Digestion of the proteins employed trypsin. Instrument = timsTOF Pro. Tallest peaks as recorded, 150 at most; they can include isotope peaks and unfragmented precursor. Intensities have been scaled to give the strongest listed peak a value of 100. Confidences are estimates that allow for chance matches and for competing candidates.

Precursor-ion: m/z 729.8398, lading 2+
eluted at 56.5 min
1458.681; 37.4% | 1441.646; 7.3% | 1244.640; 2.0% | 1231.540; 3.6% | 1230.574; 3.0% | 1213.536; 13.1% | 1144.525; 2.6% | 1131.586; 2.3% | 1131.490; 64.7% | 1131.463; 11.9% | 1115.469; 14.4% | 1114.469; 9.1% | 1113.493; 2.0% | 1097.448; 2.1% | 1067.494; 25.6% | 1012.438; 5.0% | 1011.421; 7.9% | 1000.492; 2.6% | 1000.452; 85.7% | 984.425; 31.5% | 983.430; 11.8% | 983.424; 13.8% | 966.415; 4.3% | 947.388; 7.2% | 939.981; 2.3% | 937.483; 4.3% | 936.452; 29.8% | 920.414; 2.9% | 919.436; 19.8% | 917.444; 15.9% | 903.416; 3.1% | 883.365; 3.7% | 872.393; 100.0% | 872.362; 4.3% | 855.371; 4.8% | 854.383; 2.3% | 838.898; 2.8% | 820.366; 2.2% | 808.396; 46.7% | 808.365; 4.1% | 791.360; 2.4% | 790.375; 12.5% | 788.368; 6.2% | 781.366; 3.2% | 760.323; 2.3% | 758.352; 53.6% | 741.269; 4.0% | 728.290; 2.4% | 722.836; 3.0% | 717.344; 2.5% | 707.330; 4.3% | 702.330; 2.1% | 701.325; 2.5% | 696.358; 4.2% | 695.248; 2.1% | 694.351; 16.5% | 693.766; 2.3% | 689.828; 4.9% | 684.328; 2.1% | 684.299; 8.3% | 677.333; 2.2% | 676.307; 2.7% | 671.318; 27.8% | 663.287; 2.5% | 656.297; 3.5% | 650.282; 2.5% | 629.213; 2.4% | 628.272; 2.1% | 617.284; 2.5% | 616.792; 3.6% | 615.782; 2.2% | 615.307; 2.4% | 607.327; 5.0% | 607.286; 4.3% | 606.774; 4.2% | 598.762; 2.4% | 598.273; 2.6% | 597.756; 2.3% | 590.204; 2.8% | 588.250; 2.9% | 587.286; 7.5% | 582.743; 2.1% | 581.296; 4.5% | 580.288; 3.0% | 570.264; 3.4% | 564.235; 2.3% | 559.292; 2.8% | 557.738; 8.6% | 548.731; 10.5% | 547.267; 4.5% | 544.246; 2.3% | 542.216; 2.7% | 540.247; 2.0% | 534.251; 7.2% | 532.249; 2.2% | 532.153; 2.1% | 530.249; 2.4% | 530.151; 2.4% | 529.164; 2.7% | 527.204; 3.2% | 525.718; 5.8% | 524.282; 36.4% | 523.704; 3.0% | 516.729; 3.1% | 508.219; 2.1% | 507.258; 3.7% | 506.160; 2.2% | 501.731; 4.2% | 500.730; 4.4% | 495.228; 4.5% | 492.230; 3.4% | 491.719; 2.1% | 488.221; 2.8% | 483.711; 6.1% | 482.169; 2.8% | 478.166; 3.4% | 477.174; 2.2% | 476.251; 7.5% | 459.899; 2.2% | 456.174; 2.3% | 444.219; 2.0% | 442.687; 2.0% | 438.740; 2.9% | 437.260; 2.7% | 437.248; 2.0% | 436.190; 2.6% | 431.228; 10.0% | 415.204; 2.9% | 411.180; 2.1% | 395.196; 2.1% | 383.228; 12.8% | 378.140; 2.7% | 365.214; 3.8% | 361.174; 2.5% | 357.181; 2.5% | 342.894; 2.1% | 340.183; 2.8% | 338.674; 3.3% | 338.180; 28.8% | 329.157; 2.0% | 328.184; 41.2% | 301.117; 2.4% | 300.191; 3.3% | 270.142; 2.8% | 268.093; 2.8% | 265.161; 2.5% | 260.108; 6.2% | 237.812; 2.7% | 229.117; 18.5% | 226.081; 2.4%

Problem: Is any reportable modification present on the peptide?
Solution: Yes, it bears oxidation on M8.

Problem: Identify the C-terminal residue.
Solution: Arginine [R].

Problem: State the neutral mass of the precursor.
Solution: First m/z − 1.00728, then × 2: 1457.665 Da.

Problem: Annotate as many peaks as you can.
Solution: 229.117 b2, 260.108 int(MQ), 300.191 a3, 328.184 b3, 338.180 y2, 437.248 y3, 477.174 int(QNSM[Oxidation]), 491.719 y8-H2O 2+, 500.730 y8 2+, 507.258 y4-NH3, 524.282 y4, 557.738 y9-NH3 2+, 559.292 a5, 570.264 b5-NH3, 587.286 b5, 606.774 y10-H2O 2+, 615.782 y10 2+, 671.318 y5, 684.299 b6-NH3, 694.351 y6-CH4SO, 701.325 b6, 702.330 b6 13C, 758.352 y6, 788.368 b7, 808.396 y7-CH4SO, 854.383 y7-H2O, 855.371 y7-NH3, 872.393 y7, 936.452 y8-CH4SO, 983.424 y8-NH3, 1000.452 y8, 1067.494 y9-CH4SO, 1113.493 y9-H2O, 1114.469 y9-NH3, 1131.490 y9, 1213.536 y10-NH3, 1230.574 y10

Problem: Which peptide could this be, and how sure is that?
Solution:
1) LDVMQNSM[Oxidation]SVYR 99%